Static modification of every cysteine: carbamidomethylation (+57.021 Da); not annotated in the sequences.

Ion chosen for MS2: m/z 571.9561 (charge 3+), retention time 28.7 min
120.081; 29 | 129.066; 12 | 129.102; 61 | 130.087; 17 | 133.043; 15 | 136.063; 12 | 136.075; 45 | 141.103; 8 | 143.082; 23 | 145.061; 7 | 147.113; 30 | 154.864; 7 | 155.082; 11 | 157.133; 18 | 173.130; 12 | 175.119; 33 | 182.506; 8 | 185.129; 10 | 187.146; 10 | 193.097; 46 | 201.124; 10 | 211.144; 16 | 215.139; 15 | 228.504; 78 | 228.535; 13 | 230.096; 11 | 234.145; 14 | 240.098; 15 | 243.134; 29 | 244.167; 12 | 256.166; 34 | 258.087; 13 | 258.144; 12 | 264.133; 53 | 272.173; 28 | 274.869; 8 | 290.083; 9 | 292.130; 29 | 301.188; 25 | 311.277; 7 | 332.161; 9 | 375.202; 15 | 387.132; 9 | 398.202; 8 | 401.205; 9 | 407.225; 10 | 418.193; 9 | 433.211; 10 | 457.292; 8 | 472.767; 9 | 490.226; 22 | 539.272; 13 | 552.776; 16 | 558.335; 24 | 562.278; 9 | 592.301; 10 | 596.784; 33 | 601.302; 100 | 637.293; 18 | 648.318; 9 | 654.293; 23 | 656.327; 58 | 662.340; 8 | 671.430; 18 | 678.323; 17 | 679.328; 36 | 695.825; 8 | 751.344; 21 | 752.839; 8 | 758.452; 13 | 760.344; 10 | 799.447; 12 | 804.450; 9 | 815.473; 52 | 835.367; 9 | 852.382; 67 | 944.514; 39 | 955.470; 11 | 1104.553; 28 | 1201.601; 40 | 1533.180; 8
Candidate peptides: no peptide assigned

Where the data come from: Species: Homo sapiens. Sample details: strain: A549; material: cells. enzyme=trypsin. Recorded with HCD fragmentation (instrument: Orbitrap Exploris 480).